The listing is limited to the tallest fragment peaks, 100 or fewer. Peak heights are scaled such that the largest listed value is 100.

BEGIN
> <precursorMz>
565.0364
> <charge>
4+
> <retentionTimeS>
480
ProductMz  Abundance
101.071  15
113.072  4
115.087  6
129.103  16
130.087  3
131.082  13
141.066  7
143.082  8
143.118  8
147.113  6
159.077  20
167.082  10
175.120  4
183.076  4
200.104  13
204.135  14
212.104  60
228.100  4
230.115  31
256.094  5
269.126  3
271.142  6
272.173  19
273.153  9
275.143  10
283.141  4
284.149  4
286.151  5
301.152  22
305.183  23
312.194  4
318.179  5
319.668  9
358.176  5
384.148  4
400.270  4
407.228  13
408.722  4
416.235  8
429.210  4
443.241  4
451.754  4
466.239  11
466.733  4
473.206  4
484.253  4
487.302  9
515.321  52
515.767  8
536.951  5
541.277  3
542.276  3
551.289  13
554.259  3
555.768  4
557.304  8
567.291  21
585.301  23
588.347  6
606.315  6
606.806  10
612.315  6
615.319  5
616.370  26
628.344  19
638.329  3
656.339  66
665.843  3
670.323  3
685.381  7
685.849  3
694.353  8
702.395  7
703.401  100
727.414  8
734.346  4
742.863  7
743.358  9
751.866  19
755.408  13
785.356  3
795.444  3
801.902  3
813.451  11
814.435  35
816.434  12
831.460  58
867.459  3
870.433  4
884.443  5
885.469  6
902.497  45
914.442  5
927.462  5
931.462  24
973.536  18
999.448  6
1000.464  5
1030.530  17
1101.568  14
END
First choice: REPTTAVN(+0.98)GTQAVDNNTSKPR, 99%
Monoisotopic mass: 2256.1095 Da; Mass error: +3.1 ppm; Share of listed intensity explained: 38%; Backbone bonds with an ion: 18 of 20; Protein match: Cytochrome oxidase assembly protein SHY1 (SHY1, P53266); Location: 284-304; Protein's organism: Saccharomyces cerevisiae
Ion assignments: 656.339 = b6+; 931.462 = y8+; 585.301 = b5+; 301.152 = internal-TQA; 567.291 = b5-H2O+; 272.173 = y2+; 628.344 = a6+; 751.866 = y14++; 1030.530 = y9+; 101.071 = imm Q; 1101.568 = y10+; 755.408 = b7+; 551.289 = y10++; 816.434 = y7+; 466.239 = y8++; 606.806 = y11-NH3++; 319.668 = b6-H2O++; 743.358 = y14-NH3++; 487.302 = y4+; 515.767 = y9++; 557.304 = a5+; 727.414 = a7+; 694.353 = y13++; 702.395 = y6+; 742.863 = y14-H2O++; 588.347 = y5+; 606.315 = y11-H2O++; 914.442 = y8-NH3+; 358.176 = internal-GTQA; 286.151 = b2+; 927.462 = b9+; 615.319 = y11++; 484.253 = b4+; 175.120 = y1+; 400.270 = y3+; 408.722 = y7++; 283.141 = internal-TQA-H2O; 284.149 = b5-H2O++; 870.433 = b8+; 269.126 = b2-NH3+; 665.843 = y12++; 638.329 = b6-H2O+

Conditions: Organism of origin: Saccharomyces cerevisiae. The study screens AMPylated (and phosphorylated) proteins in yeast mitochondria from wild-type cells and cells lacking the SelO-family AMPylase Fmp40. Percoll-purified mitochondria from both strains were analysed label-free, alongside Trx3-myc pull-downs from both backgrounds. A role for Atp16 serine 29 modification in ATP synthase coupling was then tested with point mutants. Recorded for this sample: material: mitochondria; genotype: wild type; method: Orbitrap Exploris 480, DDA positive mode. The enzyme used for digestion was trypsin. Fragmentation used: HCD.